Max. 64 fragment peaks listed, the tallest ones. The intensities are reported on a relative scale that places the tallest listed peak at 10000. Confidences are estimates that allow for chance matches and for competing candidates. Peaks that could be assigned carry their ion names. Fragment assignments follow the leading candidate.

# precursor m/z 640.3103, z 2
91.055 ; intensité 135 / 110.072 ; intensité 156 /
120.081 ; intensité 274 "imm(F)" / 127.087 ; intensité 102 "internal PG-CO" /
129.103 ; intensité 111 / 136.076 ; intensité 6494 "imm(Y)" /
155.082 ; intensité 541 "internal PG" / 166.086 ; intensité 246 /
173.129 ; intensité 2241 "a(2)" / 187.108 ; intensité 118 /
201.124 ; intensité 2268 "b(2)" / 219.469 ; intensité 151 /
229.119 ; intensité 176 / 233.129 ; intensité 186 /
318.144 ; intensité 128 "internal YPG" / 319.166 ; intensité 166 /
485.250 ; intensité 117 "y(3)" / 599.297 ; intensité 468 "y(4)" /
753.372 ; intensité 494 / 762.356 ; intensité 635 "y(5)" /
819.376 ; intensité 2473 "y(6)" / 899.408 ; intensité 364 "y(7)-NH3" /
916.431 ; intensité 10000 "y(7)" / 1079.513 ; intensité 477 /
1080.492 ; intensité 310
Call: SLYPGYNFRY (0.99)
Elemental formula: C62H82N14O16; Monoisotopic mass: 1278.6033 Da; Matched intensity: 91%; Bond coverage: 6 of 9; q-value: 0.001; Protein: P2X purinoceptor 7 (P2RX7, Q99572); Location: 286-295; Taxon: Homo sapiens; Observed mass: 1278.606 Da

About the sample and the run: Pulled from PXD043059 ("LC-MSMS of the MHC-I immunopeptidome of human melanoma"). The sample derives from Homo sapiens. Recorded for this sample: extract: MHC class I immunoprecipitated peptides. The workflow contained no protease digestion step. Data acquired on orbitrap.